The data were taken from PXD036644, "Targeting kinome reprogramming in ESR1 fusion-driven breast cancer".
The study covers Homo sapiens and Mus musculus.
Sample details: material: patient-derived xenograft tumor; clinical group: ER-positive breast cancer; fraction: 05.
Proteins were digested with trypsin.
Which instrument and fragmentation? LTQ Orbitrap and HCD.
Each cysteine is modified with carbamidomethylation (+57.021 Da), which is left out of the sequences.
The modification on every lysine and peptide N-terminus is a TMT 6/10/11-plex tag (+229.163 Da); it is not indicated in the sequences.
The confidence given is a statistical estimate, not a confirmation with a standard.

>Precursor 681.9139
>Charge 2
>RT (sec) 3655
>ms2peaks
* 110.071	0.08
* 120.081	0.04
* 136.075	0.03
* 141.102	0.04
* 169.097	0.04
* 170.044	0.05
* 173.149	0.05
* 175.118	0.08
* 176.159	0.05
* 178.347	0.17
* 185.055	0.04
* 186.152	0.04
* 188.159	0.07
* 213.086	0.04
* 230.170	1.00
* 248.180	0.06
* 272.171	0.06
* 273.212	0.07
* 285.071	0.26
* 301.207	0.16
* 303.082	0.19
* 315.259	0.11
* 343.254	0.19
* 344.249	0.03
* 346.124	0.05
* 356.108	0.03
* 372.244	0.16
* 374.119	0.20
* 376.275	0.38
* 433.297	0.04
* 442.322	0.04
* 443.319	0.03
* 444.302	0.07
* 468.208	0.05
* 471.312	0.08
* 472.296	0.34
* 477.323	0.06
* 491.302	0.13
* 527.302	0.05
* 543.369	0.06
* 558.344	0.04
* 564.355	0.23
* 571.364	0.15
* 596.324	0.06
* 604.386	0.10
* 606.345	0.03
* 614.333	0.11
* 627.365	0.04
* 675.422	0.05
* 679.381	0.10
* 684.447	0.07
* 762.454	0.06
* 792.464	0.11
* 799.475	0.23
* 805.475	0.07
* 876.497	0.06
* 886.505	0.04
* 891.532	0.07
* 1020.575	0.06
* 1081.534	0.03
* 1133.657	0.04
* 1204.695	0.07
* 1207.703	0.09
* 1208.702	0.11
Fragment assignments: 376.275 = y1 +K; 477.323 = y2 +T; 564.355 = y3 +S; 679.381 = y4 +D; 792.464 = y5 +L; 891.532 = y6 +V; 1020.575 = y7 +E; 343.254 = b1 +L; 472.296 = b2 +E; 571.364 = b3 +V; 684.447 = b4 +L; 799.475 = b5 +D; 886.505 = b6 +S; 315.259 = a1; 444.302 = a2; 543.369 = a3; 230.170 = intact tag
Proposed peptide: LEVLDSTK (99%)
Elemental formula: C55[13C]8H109N11[15N]2O19 | Precursor error: -2.9 ppm | Intensity explained: 48% | Backbone bonds with an ion: 7 of 7